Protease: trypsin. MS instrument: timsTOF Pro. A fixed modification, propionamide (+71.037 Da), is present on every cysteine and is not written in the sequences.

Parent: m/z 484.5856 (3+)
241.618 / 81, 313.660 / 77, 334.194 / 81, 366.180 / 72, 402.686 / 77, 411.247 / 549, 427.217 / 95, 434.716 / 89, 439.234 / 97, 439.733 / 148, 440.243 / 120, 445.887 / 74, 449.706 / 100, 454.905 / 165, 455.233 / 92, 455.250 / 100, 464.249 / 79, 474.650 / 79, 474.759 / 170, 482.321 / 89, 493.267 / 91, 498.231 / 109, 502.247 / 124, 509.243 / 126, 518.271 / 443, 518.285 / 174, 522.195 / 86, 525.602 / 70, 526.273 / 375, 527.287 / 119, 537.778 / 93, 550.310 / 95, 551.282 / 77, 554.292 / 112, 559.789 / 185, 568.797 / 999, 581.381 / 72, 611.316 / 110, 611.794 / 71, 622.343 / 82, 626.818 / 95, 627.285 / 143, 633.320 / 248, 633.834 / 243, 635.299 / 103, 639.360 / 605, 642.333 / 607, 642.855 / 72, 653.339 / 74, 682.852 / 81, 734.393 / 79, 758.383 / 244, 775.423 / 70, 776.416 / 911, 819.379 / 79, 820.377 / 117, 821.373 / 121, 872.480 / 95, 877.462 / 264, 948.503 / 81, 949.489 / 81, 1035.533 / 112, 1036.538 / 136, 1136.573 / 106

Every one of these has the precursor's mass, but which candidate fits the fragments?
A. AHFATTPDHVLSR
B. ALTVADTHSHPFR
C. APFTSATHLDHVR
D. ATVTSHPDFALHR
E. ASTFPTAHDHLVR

C, APFTSATHLDHVR. b and y ions matched to peaks: 1 for A, 0 for B, 13 for C, 1 for D and 4 for E.

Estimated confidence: secure
Marked peaks:
- 366.180: internal HLD
- 411.247: y3
- 439.234: y7++
- 474.759: y8++
- 509.243: y4-NH3
- 518.271: y9++
- 526.273: y4
- 559.789: y10-H2O++
- 568.797: y10++
- 622.343: y5-NH3
- 633.320: y11-H2O++
- 639.360: y5
- 642.333: y11++
- 776.416: y6
- 877.462: y7
- 948.503: y8
- 1035.533: y9
- 1036.538: y9 13C
- 1136.573: y10